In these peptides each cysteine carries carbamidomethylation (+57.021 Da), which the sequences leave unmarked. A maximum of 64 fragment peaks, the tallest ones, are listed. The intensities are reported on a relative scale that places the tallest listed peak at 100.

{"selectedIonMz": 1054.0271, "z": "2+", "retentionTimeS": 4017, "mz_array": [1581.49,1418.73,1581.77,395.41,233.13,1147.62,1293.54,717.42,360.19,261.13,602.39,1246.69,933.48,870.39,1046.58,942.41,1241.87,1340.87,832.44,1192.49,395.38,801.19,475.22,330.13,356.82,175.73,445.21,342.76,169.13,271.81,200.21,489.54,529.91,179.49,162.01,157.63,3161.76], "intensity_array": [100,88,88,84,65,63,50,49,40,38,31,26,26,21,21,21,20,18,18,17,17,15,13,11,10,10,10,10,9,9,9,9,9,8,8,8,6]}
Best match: M[Oxidation]LVDDVGDVTITN[Deamidated]DGATILK
Reliability: confident, 99%
Chemical formula: C89H151N21O35S
Share of listed intensity explained: 48%
Cleavages seen: 11 of 19
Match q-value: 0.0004
Neutral mass: 2106.040 Da
Ion assignments: {"a2": 233.13, "b2": 261.13, "internal VDD": 330.13, "b3": 360.19, "b4": 475.22, "y6": 602.39, "y7": 717.42, "y8": 832.44, "y9": 933.48, "b9-H2O": 942.41, "y10": 1046.58, "y11": 1147.62, "y12": 1246.69, "y14": 1418.73}

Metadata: Origin (species): Schistosoma mansoni. The sample: material: esophageal fragment of adult worm; time: adult, 45 days after mouse infection. Protease used: trypsin. The data come from Q Exactive HF.